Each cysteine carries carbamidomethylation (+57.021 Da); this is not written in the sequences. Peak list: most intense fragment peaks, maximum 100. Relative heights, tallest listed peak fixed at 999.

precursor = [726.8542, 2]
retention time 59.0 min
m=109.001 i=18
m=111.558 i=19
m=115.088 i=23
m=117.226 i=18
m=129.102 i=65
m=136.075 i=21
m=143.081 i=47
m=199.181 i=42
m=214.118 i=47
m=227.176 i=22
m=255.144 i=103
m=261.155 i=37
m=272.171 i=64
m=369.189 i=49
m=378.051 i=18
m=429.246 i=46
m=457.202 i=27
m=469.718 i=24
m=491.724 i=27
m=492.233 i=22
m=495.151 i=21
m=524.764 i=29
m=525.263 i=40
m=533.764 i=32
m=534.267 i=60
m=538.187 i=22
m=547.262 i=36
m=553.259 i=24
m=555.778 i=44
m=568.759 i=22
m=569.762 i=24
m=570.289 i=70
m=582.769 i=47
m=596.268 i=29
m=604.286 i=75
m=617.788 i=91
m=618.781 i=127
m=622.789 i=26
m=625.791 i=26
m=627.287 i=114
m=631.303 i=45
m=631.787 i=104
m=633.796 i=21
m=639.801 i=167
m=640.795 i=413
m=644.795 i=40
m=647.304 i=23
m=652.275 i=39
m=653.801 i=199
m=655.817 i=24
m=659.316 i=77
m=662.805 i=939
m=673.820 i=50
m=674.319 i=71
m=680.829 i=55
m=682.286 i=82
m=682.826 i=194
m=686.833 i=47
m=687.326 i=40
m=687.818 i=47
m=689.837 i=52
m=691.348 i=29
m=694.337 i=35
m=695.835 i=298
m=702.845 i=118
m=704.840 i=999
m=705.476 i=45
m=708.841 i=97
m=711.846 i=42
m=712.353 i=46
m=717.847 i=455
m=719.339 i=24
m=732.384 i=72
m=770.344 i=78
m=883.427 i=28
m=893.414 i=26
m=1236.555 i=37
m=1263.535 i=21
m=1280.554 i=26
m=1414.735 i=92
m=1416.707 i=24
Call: no confident match
Observed mass: 1451.694 Da

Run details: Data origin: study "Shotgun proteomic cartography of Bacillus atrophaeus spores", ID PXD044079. The specimen is from Bacillus atrophaeus ATCC 9372. Sample conditions: strain: ATCC 9372; material: spores; extract: SDS-PAGE single band, trypsin digest. The proteins underwent trypsin digestion. What were the spectra measured on? Q Exactive HF.